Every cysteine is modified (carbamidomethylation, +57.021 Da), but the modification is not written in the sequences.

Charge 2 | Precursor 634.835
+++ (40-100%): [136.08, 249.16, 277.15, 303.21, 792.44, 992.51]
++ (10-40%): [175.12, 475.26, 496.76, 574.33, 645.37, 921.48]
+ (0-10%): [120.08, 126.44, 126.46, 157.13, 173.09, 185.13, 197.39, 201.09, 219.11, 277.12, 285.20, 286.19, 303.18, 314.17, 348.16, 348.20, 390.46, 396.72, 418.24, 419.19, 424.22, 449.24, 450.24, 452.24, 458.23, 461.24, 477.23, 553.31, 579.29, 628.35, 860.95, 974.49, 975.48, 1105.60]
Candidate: YLAEFAVGDKR [secure]
Mods: none; Elemental formula: C58H89N15O17; Calculated mass: 1267.6561 Da; Matched intensity: 97%; Cleavages seen: 10 of 10; Organism: Sordaria macrospora
Peak labels:
  175.12 y1
  303.21 y2
  418.24 y3
  475.26 y4
  574.33 y5
  645.37 y6
  792.44 y7
  396.72 y7^2
  921.48 y8
  461.24 y8^2
  992.51 y9
  496.76 y9^2
  1105.60 y10
  553.31 y10^2
  277.15 b2
  348.20 b3
  477.23 b4
  285.20 y2-18
  286.19 y2-17
  458.23 y4-17
  628.35 y6-17
  452.24 y8-18^2
  975.48 y9-17
  249.16 a2
  157.13 internal LA-28
  173.09 internal AE-28
  185.13 internal LA
  201.09 internal AE
  219.11 internal FA
  314.17 internal LAE
  348.16 internal AEF
  419.19 internal AEFA
  120.08 imm. F
  136.08 imm. Y

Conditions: Biological source: Sordaria macrospora. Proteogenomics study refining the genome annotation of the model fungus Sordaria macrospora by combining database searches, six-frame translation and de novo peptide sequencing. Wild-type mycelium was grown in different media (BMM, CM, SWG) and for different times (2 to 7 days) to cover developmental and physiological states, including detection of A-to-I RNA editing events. The sample was digested using trypsin.